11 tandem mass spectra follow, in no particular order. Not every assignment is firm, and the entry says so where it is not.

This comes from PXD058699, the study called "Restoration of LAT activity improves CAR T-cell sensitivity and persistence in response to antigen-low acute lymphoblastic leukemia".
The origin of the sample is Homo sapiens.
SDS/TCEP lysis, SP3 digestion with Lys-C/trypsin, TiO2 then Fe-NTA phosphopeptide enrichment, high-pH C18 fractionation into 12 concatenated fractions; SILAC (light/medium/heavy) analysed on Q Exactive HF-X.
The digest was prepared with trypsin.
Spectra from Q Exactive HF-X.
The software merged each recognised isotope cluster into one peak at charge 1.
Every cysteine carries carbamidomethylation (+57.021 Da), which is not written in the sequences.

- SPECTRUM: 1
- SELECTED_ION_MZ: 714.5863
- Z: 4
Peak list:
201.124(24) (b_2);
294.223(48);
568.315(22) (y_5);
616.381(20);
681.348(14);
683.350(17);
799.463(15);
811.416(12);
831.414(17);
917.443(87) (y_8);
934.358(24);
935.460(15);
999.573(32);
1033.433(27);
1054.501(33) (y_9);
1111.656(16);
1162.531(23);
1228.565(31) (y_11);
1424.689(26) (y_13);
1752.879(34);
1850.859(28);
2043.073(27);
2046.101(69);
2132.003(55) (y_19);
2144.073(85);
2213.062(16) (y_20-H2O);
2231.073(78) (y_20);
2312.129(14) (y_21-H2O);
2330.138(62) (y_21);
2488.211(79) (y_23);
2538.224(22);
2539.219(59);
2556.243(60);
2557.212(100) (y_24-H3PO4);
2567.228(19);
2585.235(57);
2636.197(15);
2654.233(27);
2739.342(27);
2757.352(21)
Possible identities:
- SLS(+79.97)GTVVSER(+6.02)EEAPVSSHSFDSSNVR(+6.02), probability 70%
- SLSGT(+79.97)VVSER(+6.02)EEAPVSSHSFDSSNVR(+6.02), probability 20%

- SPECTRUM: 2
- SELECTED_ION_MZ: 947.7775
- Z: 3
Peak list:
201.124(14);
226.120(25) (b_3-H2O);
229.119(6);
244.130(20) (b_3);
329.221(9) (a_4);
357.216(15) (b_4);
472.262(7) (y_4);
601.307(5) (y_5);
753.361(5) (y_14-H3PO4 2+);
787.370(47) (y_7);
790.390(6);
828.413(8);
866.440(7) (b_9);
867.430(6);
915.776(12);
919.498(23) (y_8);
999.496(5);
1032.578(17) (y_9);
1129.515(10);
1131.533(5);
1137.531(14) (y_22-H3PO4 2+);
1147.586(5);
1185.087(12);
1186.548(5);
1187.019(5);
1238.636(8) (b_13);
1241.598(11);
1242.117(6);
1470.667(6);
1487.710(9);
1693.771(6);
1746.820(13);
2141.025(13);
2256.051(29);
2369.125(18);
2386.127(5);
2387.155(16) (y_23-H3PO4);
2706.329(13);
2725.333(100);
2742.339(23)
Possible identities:
- GSVILDSGHLSTASS(+79.97)SDDLK(+4.03)GEEGSFR(+6.02), probability 35%
- GSVILDSGHLSTASSS(+79.97)DDLK(+4.03)GEEGSFR(+6.02), probability 30%
- GSVILDSGHLSTAS(+79.97)SSDDLK(+4.03)GEEGSFR(+6.02), probability 25%

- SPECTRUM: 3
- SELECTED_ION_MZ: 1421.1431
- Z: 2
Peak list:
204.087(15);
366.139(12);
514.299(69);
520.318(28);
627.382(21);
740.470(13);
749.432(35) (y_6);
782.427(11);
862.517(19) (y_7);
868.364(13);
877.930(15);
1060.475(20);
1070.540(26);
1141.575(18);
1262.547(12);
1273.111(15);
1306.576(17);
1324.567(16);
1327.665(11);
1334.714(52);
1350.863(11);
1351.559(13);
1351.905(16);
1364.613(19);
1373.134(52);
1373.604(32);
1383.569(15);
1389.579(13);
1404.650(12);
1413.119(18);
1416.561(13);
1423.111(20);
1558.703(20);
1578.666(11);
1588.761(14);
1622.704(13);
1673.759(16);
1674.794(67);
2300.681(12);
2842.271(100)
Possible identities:
- S(+79.97)ISQDSLDELSMEDYWIELENIK(+4.03), probability 40%
- SISQDSLDELSMEDY(+79.97)WIELENIK(+4.03), probability 10%
- SISQDSLDELS(+79.97)MEDYWIELENIK(+4.03), probability 10%

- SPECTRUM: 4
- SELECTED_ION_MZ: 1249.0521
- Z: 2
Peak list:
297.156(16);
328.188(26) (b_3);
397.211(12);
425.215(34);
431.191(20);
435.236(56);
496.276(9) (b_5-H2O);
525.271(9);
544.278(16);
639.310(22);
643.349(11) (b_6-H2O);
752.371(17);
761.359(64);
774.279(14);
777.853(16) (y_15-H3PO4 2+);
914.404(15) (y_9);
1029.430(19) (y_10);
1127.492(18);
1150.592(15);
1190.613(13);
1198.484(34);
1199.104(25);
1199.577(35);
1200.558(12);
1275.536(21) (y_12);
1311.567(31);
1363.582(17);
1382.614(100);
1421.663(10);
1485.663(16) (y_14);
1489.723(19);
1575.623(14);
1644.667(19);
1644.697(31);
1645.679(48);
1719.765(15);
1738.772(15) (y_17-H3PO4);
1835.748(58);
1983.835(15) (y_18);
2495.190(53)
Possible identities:
- VDLVSFPSS(+79.97)PIM(+15.99)VDNDSSGTSDK(+4.03), probability 80%
- VDLVSFPS(+79.97)SPIM(+15.99)VDNDSSGTSDK(+4.03), probability 5%

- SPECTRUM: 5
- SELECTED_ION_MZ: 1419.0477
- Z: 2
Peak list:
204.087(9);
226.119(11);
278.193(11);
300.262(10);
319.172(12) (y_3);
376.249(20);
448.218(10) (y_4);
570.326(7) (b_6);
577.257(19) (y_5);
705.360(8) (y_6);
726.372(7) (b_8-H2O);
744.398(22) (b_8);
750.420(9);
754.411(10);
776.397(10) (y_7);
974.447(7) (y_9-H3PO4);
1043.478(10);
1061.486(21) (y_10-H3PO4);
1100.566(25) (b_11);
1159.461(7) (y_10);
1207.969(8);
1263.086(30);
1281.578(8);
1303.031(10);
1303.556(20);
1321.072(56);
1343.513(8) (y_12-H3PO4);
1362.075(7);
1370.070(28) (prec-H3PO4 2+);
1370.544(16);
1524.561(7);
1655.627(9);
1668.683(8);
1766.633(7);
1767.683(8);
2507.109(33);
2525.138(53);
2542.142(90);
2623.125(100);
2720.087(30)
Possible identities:
- ASQGLLSSIENS(+79.97)ES(+79.97)DSS(+79.97)EAKEEGSR, probability 60%
- ASQGLLSSIENS(+79.97)ES(+79.97)DS(+79.97)SEAKEEGSR, probability 25%

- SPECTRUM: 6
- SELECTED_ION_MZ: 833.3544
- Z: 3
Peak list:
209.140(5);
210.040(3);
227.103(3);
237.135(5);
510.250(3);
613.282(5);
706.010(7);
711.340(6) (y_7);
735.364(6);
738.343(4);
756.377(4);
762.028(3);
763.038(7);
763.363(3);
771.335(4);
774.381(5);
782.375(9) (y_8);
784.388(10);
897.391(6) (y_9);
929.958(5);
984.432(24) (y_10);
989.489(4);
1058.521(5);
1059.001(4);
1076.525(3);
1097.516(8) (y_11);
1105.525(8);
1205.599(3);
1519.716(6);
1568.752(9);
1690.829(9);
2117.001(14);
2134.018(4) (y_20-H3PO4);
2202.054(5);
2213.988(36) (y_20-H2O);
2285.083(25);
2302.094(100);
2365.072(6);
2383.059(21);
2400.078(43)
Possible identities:
- VS(+79.97)PCHSR(+6.02)QPS(+79.97)VISDASAAEGDR(+6.02), probability 55%
- VS(+79.97)PCHS(+79.97)R(+6.02)QPSVISDASAAEGDR(+6.02), probability 25%
- VSPCHS(+79.97)R(+6.02)QPS(+79.97)VISDASAAEGDR(+6.02), probability 10%

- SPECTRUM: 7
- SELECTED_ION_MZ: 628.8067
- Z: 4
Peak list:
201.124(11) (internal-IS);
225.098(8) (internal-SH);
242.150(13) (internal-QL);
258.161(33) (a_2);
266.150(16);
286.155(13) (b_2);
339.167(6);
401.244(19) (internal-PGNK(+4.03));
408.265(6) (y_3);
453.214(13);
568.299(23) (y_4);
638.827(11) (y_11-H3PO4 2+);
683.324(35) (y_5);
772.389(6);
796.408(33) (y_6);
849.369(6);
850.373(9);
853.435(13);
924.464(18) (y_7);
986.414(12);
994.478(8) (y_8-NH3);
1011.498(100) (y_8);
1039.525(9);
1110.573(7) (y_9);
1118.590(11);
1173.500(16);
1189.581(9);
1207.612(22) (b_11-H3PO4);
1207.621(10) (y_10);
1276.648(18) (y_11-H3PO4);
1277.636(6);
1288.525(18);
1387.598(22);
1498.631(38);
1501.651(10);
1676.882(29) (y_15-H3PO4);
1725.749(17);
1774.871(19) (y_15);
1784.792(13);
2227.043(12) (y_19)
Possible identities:
- VWDISHPGNK(+4.03)S(+79.97)PVSQLDCLNR(+6.02), probability 98%

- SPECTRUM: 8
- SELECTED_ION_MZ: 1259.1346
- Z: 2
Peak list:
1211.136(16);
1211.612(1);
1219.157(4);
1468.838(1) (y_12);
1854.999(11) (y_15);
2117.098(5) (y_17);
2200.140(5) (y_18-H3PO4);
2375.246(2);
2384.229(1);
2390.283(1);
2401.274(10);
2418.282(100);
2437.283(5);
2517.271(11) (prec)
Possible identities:
- SK(+4.03)T(+79.97)FDWAEFR(+6.02)PIQQALAQER(+6.02), probability 30%
- S(+79.97)K(+4.03)TFDWAEFR(+6.02)PIQQALAQER(+6.02), probability 30%

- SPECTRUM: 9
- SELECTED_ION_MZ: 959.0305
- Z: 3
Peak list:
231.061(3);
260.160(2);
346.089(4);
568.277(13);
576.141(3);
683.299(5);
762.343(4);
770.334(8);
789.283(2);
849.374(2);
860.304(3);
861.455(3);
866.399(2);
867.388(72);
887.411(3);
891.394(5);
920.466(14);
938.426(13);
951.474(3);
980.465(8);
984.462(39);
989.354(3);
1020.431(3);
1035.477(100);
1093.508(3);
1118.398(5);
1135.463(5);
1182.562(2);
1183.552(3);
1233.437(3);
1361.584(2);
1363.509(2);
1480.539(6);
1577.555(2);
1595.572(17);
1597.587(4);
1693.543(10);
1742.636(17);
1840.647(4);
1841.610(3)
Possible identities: unassigned

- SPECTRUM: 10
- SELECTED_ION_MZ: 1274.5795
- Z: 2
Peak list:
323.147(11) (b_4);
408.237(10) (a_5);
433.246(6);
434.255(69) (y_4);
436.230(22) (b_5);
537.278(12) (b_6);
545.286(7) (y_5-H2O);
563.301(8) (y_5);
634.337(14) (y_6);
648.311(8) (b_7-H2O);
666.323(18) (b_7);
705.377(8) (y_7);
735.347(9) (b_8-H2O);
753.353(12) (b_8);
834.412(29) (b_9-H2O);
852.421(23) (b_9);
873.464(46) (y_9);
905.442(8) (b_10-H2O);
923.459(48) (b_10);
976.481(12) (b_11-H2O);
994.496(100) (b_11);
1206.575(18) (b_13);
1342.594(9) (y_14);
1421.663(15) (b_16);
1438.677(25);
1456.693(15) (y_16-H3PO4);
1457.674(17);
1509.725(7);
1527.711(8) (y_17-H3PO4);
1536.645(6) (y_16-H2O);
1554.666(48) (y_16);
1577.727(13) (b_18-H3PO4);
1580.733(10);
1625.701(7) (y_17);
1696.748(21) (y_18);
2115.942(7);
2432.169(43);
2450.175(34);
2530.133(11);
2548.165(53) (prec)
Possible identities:
- GGAHLTESVAAPDSGASS(+79.97)PAAAEPGEK(+4.03), probability 90%
- GGAHLTESVAAPDSGAS(+79.97)SPAAAEPGEK(+4.03), probability 5%

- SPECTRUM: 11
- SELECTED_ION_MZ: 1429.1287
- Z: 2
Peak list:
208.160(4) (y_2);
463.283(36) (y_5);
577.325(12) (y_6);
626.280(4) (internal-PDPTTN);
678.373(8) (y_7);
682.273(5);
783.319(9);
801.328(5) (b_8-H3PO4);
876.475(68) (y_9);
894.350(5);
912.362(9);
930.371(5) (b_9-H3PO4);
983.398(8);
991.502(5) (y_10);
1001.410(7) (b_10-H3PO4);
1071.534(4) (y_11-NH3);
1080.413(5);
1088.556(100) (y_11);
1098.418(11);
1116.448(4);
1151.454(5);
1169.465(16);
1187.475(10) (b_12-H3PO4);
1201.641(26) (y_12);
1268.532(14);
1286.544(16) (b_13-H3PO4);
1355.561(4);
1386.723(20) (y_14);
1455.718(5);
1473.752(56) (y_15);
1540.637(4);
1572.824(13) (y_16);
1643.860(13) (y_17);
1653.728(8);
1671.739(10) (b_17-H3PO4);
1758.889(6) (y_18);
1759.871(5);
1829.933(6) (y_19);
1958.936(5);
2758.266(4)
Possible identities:
- EEGS(+79.97)LSDTEADAVSGQLPDPTTNPSAGK(+4.03), probability 50%
- EEGSLS(+79.97)DTEADAVSGQLPDPTTNPSAGK(+4.03), probability 40%
- EEGSLSDT(+79.97)EADAVSGQLPDPTTNPSAGK(+4.03), probability 10%